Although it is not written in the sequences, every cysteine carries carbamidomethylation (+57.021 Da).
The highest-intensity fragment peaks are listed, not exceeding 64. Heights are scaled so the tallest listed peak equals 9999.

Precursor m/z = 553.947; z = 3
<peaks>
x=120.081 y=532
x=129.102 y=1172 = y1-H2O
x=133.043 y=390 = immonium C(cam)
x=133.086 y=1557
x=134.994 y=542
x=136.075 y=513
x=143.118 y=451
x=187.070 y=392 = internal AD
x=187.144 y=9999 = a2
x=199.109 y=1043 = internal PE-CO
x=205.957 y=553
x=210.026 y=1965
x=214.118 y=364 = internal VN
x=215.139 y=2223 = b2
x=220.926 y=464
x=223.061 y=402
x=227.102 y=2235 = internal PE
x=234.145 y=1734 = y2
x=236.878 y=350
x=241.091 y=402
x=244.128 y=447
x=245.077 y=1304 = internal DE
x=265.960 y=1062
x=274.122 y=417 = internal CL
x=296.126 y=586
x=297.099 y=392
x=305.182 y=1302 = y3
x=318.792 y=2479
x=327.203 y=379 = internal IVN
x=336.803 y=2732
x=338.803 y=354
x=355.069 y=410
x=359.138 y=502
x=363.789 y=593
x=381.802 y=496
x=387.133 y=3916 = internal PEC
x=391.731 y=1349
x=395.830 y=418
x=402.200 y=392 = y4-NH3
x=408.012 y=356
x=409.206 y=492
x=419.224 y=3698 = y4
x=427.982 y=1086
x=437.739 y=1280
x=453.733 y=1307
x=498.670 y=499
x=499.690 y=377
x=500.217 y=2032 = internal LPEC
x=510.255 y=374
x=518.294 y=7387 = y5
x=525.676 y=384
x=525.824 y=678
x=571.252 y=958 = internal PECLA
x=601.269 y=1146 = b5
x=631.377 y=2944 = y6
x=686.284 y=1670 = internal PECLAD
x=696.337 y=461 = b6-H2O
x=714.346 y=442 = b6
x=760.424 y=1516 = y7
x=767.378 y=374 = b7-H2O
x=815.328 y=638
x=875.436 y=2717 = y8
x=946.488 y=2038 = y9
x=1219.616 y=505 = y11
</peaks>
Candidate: TLPECLADEIVNASK
Match probability: 99%
Not ruled out: none
Modified residues: only the fixed ones; Formula: C70H118N18O26S; Backbone bonds with an ion: 11 of 14; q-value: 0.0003; Precursor neutral mass: 1658.819 Da; Stretches of unproven order: T1-L2, P3-E4, S14-K15

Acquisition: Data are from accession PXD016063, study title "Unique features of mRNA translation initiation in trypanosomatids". Organisms in this study: Leishmania tarentolae and Trypanosoma cruzi strain CL Brener. Enzyme: trypsin. Data acquired on Q Exactive.